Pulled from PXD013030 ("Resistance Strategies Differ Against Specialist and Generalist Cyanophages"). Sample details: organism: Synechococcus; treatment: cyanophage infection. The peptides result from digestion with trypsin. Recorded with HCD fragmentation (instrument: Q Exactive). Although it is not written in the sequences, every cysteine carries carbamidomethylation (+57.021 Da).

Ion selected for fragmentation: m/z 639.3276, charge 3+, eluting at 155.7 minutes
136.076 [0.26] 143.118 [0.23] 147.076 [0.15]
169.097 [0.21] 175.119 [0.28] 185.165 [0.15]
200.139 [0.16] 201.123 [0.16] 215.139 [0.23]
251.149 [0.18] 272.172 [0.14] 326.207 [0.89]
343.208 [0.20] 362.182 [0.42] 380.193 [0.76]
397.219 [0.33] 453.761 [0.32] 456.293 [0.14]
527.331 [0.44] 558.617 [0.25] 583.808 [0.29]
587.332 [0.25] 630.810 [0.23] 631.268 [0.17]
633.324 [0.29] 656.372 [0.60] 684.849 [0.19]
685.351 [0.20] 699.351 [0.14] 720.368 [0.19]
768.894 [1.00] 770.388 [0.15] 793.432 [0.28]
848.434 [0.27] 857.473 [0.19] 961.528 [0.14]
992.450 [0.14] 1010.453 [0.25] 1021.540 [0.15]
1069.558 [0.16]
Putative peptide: EIHPAFEADLHEALAPR
Confidence: 99%
Could also be: none
Mods: none
Chemical formula: C86H130N24O26
Precursor mass error: +1.1 ppm
Intensity explained: 68%
Precursor neutral mass: 1914.961 Da
Stretches of unproven order: E1-I2, F6-A8
Annotated peaks:
mz,ion
175.119,y1
272.172,y2
343.208,y3
456.293,y4
527.331,y5
656.372,y6
793.432,y7
397.219,y7^2
453.761,y8^2
1021.540,y9
684.849,y12^2
720.368,y13^2
768.894,y14^2
558.617,y15^3
380.193,b3
1010.453,b9
630.810,b11^2
362.182,b3-H2O
992.450,b9-H2O
215.139,a2
633.324,precursor-H2O^3
169.097,int. PA
251.149,int. IH
631.268,int. PAFEAD
685.351,y12^2 M+1